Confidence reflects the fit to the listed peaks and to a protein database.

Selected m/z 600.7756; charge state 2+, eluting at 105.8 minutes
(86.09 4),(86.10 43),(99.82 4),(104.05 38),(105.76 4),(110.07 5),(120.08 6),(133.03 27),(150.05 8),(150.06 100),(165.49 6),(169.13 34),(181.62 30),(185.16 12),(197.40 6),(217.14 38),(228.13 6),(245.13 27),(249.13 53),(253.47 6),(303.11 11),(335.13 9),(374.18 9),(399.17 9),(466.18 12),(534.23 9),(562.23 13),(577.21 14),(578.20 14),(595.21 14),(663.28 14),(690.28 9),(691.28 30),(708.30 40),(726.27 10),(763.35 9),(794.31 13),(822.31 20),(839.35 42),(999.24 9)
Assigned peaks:
| m/z | ion |
|---|---|
| 150.06 | y1 +M |
| 249.13 | y2 +V |
| 245.13 | b2 +LM |
| 374.18 | b3 +E |
| 708.30 | b6 +YGN |
| 839.35 | b7 +M |
| 690.28 | b6-H2O |
| 691.28 | b6-NH3 |
| 822.31 | b7-NH3 |
| 217.14 | a2 |
| 303.11 | internal GNM |
| 335.13 | internal YGN |
| 466.18 | internal YGNM |
| 86.10 | Imm-L/I |
| 104.05 | Imm-M |
Interpretation: LMEYGNMLVM, probability 0.99
PTMs: none | Calculated monoisotopic mass: 1199.5389 Da | Precursor error: -1.9 ppm | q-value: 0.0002 | Observed mass: 1199.537 Da | Peptide ends: one end was not made by the enzyme

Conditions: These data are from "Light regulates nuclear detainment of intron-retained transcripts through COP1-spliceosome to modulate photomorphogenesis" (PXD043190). Organism of origin: Arabidopsis thaliana. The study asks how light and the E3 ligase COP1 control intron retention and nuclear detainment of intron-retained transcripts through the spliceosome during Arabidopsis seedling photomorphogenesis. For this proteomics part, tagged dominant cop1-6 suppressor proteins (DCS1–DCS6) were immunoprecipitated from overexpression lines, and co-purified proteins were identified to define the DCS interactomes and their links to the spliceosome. Conditions of this sample: genotype: DCS1 overexpression (YFP tag); treatment: immunoprecipitation bait DCS1 (YFP tag). enzyme=trypsin. Fragmentation was carried out by HCD, with Orbitrap Fusion as the instrument.